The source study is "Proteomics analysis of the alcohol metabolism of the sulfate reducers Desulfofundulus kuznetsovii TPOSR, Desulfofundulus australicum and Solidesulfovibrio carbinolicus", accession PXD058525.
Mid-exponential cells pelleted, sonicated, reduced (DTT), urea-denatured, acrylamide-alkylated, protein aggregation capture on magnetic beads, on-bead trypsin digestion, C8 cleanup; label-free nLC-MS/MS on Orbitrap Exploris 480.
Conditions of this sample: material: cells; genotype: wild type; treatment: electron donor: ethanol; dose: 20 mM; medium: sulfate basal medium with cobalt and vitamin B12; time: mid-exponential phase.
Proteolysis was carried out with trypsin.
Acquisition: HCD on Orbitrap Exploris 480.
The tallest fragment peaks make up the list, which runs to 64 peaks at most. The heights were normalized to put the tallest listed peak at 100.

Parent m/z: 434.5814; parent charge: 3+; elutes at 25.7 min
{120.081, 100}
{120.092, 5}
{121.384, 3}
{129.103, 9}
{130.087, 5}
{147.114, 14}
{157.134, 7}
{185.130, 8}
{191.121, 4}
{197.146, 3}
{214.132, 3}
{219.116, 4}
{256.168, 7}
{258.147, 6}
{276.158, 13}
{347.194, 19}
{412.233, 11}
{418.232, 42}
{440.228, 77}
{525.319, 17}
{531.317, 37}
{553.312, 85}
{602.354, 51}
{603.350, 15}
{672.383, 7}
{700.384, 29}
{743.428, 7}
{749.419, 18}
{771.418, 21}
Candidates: {"RGPELFALAAEK": 0.99}
Elemental formula: C59H96N16O17 | Cleavages seen: 9 of 11 | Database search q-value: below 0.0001 | Source protein: Homoserine dehydrogenase (C3Y92_13275, A0A4P6HM87) | Neutral mass: 1300.722 Da | Residues the ladder does not order: R1-G2, P3-E4
Fragment ions:
{120.081, 100} imm(F)
{120.092, 5} ?
{121.384, 3} ?
{129.103, 9} y1-H2O
{130.087, 5} y1-NH3
{147.114, 14} y1
{157.134, 7} internal AL-CO
{185.130, 8} internal AL
{191.121, 4} internal FA-CO
{197.146, 3} ?
{214.132, 3} b2
{219.116, 4} internal FA
{256.168, 7} internal ALA
{258.147, 6} y2-H2O
{276.158, 13} y2
{347.194, 19} y3
{412.233, 11} a4
{418.232, 42} y4
{440.228, 77} b4
{525.319, 17} a5
{531.317, 37} y5
{553.312, 85} b5
{602.354, 51} y6
{603.350, 15} ?
{672.383, 7} a6
{700.384, 29} b6
{743.428, 7} a7
{749.419, 18} y7
{771.418, 21} b7